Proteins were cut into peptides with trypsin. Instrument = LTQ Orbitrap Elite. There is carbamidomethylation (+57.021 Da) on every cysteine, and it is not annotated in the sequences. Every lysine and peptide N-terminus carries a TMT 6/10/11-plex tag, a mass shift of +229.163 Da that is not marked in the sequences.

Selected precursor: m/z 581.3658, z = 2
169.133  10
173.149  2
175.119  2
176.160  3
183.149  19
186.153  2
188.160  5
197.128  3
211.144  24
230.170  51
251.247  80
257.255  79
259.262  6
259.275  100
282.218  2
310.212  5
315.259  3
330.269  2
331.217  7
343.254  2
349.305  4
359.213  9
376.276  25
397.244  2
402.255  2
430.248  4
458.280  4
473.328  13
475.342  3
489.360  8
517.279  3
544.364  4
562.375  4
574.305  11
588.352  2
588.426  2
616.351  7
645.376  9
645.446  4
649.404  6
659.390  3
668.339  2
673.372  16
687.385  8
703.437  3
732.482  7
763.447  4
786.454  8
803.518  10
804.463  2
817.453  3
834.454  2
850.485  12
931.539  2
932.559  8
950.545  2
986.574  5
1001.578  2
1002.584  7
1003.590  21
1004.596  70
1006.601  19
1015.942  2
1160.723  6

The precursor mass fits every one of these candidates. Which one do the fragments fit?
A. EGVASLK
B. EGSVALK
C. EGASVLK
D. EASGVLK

EASGVLK, listed as D. Looking at matched b and y ions, we get 7 for A, 7 for B, 9 for C and 12 for D.

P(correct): 0.99
Interpreted peaks: 376.276 [y1 +K]; 489.360 [y2 +L]; 588.426 [y3 +V]; 645.446 [y4 +G]; 732.482 [y5 +S]; 803.518 [y6 +A]; 359.213 [b1 +E]; 430.248 [b2 +A]; 517.279 [b3 +S]; 574.305 [b4 +G]; 673.372 [b5 +V]; 786.454 [b6 +L]; 331.217 [a1]; 645.376 [a5]; 230.170 [cleaved tag]